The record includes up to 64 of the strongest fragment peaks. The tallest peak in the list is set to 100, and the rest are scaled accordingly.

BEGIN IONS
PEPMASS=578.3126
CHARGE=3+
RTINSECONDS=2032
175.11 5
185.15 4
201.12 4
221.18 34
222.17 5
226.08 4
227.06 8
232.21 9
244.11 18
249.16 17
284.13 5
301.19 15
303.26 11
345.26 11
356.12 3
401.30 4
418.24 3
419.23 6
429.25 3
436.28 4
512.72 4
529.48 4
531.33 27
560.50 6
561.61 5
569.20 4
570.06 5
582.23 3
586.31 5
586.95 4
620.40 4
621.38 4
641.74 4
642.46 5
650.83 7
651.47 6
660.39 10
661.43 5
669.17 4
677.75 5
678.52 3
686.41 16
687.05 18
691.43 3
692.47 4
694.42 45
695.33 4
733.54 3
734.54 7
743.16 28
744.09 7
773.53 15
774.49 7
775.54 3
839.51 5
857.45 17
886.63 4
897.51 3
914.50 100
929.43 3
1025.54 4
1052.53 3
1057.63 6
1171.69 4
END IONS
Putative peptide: TFIAENGNILEIDKR, 0.99
Mods: none
Calculated monoisotopic mass: 1731.9155 Da
Precursor error: +0.2 ppm
Share of listed intensity explained: 34%
Cleavages seen: 12 of 14
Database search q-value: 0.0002
Annotation: a(2) at 221.18, y(13) 2+ at 743.16, y(4) at 531.33, b(2) at 249.16, y(12) 2+ at 686.41, y(6) at 773.53, y(2) at 303.26, y(5) at 660.39, y(6) isotope at 774.49, y(11) 2+ at 650.83, y(9) at 1057.63, y(10) 2+ at 586.31, y(1) at 175.11, y(5) isotope at 661.43, y(7) at 886.63, y(10) at 1171.69, y(9) 2+ at 529.48, y(3) at 418.24

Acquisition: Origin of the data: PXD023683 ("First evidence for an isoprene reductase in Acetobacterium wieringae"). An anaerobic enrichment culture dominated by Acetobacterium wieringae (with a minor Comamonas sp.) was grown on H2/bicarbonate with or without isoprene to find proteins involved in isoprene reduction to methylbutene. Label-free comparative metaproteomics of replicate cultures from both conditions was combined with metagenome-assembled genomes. Sample conditions: organism: enrichment culture (Acetobacterium wieringae and Comamonas sp.); material: cells; medium: H2/bicarbonate minimal medium; treatment: no isoprene; time: 10 days. The digest was prepared with trypsin. Which instrument and fragmentation? Orbitrap Fusion Lumos and HCD. Fragments were measured at unit resolution, so match them within 0.5 m/z.